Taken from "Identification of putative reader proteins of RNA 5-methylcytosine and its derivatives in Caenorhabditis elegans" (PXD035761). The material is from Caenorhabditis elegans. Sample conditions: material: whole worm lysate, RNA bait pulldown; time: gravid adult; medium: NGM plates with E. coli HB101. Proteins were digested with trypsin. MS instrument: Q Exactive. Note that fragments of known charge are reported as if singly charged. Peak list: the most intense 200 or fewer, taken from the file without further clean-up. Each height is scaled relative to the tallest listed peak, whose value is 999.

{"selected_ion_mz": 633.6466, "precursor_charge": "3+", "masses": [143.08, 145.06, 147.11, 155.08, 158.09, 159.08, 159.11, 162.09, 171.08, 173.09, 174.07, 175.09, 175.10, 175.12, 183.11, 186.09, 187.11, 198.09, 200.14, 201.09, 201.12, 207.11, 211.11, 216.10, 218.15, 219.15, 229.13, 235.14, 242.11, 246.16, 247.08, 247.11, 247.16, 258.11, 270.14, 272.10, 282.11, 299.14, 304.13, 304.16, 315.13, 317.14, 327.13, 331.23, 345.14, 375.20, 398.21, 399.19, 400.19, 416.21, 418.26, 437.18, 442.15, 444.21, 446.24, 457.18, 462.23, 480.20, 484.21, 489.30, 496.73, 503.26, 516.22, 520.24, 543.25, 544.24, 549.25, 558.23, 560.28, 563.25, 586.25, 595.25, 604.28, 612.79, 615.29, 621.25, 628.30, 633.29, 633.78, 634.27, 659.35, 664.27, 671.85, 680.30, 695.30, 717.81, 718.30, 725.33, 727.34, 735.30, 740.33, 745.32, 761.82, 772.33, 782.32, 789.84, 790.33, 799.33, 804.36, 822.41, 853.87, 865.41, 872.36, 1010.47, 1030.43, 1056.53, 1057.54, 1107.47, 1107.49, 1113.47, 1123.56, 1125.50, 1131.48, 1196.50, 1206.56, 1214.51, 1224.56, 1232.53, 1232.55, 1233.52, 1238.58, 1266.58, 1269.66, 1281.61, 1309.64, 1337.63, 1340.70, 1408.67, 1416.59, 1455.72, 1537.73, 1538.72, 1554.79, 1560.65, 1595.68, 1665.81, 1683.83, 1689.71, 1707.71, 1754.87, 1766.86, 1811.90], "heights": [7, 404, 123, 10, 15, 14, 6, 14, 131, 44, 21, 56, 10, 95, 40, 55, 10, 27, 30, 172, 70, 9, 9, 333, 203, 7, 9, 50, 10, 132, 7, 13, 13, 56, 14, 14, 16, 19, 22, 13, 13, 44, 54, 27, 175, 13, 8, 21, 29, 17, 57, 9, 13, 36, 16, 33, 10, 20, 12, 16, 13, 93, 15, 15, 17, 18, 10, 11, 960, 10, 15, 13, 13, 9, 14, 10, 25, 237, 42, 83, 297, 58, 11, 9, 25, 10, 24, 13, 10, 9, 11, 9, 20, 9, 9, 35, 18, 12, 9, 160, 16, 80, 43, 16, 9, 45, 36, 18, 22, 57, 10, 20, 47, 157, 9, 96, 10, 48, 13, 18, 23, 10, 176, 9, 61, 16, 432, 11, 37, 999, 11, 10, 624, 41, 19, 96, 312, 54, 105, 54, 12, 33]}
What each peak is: 147.11 = y1+ +K; 218.15 = y2+ +A; 331.23 = y3+ +I; 418.26 = y4+ +S; 489.30 = y5+ +A; 1056.53 = y10+; 1269.66 = y12+ +GR; 1340.70 = y13+ +A; 1455.72 = y14+ +D; 1554.79 = y15+ +V; 1683.83 = y16+ +E; 1754.87 = y17+ +A; 1811.90 = y18+ +G; 145.06 = b2+ +SG; 216.10 = b3+ +A; 345.14 = b4+ +E; 444.21 = b5+ +V; 200.14 = y2-H2O+; 201.12 = y2-NH3+; 1665.81 = y16-H2O+; 198.09 = b3-H2O+; 327.13 = b4-H2O+; 317.14 = a4+; 416.21 = a5+; 155.08 = int PG; 159.08 = int AS; 173.09 = int AE-CO; 201.09 = int AE; 242.11 = int PGS; 258.11 = int GAE; 400.19 = int DAGR; 219.15 = y2+ M+1
Leading candidate: SGAEVDAGRPGSYYASIAK
Assignment confidence: very high
Precursor error: +0.5 ppm
Protein match: Medium-chain specific acyl-CoA dehydrogenase, mitochondrial (acdh-7, Q22781)
Position in protein: 327-345
Order taken from the database: G8-R9, P10-Y14